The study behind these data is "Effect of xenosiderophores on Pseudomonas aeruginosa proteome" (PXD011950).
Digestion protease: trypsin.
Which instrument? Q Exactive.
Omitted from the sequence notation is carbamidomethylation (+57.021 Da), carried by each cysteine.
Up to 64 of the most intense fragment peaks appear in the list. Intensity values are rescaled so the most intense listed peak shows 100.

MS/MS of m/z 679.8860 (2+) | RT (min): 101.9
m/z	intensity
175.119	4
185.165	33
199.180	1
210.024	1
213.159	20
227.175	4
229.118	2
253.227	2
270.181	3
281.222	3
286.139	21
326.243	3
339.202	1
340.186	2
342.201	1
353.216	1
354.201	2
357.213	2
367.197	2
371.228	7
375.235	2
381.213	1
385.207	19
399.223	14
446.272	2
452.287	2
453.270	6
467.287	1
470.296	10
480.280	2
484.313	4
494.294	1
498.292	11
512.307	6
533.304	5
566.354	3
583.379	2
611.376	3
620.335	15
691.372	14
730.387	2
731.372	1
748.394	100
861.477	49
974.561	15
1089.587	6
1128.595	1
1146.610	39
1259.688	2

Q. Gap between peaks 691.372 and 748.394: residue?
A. The step is 57.022; glycine (G) has residue mass 57.021 and matches it.

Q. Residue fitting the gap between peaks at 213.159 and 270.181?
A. With a residue mass of 57.021, glycine (G) matches the gap of 57.022.

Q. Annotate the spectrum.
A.
y1 +R 175.119
y3 +SI 375.235
y4 +A 446.272
y5 +S 533.304
y6 +S 620.335
y7 +A 691.372
y8 +G 748.394
y9 +L 861.477
y10 +L 974.561
y11 +D 1089.587
y12 +G 1146.610
y13 +L 1259.688
b2 +VL 213.159
b3 +G 270.181
b4 +D 385.207
b5 +L 498.292
b6 +L 611.376
y8-18 730.387
y8-17 731.372
y12-18 1128.595
b4-18 367.197
b5-18 480.280
a2 185.165
a4 357.213
a5 470.296
a6 583.379
internal-LL-28 199.180
internal-LL 227.175
internal-DL 229.118
internal-LGD 286.139
internal-DLL 342.201
internal-LGDL 399.223

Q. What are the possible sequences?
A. VLGDLLGASSASIR, 99%